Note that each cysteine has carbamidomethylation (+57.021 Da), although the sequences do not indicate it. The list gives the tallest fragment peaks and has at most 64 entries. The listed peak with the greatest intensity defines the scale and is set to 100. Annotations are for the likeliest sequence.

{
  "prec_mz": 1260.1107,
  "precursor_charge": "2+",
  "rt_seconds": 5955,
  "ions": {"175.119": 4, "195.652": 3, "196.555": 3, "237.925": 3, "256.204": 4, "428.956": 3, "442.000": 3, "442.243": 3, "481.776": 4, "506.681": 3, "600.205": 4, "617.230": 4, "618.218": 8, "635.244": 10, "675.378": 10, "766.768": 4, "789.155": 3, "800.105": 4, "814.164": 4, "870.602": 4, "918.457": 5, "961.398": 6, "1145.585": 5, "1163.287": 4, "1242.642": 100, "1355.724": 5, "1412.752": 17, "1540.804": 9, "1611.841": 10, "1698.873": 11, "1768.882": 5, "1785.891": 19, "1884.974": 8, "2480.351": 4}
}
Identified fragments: 175.119 y1 +R, 675.378 y6, 918.457 y8 +QD, 1145.585 y11 +GAV, 1242.642 y12 +P, 1355.724 y13 +L, 1412.752 y14 +G, 1540.804 y15 +Q, 1611.841 y16 +A, 1698.873 y17 +S, 1785.891 y18 +S, 1884.974 y19 +V, 635.244 b6, 1768.882 y18-NH3, 617.230 b6-H2O, 618.218 b6-NH3, 961.398 b10-H2O
Peptide candidates: {"SSCSNVVSSAQGLPGAVQDQLTSAR": 0.99}
PTMs: only the fixed ones
Precursor error: -0.5 ppm
Explained intensity: 79%
Cleavages seen: 12 of 24
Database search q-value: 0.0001
From protein: Perilipin (plin3, A0A671XBN6)
Position in protein: 326-350
Taxon: Sparus aurata
Order not shown by the fragments: S1-V6, G15-V17, Q18-D19, Q20-A24

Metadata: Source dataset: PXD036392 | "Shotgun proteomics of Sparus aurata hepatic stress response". The sample comes from Sparus aurata. Label-free shotgun proteomics of gilthead seabream liver to characterise the hepatic stress response. Three separate trials (overcrowding, repeated net handling with air exposure, and hypoxia) each compared a control group with a challenged group in triplicate tanks, with two fish sampled per tank. Recorded for this sample: material: liver; trial: net handling; time: 45 days. Digestion enzyme: trypsin. Acquisition was done on Q Exactive.